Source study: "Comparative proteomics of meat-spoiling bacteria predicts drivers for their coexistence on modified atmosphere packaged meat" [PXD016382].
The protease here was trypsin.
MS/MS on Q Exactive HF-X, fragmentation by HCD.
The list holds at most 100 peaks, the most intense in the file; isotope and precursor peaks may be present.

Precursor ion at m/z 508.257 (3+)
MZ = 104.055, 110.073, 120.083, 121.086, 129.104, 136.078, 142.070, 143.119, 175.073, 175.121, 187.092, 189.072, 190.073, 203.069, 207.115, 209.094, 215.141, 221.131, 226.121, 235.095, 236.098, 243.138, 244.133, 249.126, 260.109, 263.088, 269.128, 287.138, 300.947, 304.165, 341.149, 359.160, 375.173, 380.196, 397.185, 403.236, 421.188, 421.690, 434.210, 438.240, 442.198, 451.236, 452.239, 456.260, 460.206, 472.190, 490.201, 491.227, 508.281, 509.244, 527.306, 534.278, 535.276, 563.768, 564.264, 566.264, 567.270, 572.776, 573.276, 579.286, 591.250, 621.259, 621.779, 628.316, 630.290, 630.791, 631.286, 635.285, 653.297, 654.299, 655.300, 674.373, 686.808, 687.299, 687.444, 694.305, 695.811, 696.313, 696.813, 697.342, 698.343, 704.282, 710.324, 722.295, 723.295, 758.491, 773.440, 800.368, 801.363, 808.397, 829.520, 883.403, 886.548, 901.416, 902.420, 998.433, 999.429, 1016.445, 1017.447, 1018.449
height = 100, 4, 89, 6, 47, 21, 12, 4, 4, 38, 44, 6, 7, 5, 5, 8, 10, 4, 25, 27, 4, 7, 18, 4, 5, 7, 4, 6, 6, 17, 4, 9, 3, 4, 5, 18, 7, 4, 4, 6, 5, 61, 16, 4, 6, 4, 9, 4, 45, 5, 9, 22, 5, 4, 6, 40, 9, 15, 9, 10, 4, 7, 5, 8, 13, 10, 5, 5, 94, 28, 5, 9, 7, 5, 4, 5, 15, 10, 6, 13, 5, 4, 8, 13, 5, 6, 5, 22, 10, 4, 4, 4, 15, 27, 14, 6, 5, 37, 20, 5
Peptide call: LEHFTPTYMVER
Posterior probability: 0.99
Could also be: -
Modifications: none
Theoretical neutral mass: 1521.7286 Da
Intensity explained: 27%
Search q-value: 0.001
Order taken from the database: L1-E2, F4-T5, P6-T7
Labelled peaks: 104.055: immonium M; 110.073: immonium H; 120.083: immonium F; 121.086: immonium F M+1; 136.078: immonium Y; 175.121: y1; 215.141: a2; 243.138: b2; 287.138: y2-NH3; 304.165: y2; 380.196: b3; 403.236: y3; 534.278: y4; 563.768: y9-NH3(2+); 628.316: b5; 697.342: y5; 698.343: y5 M+1; 808.397: b7-H2O
Probably co-isolated: MMDKDTFSDFER [z=3] - 451.236: y3; 566.264: y4; 653.297: y5; 722.295: b6; 800.368: y6; 901.416: y7; 1016.445: y8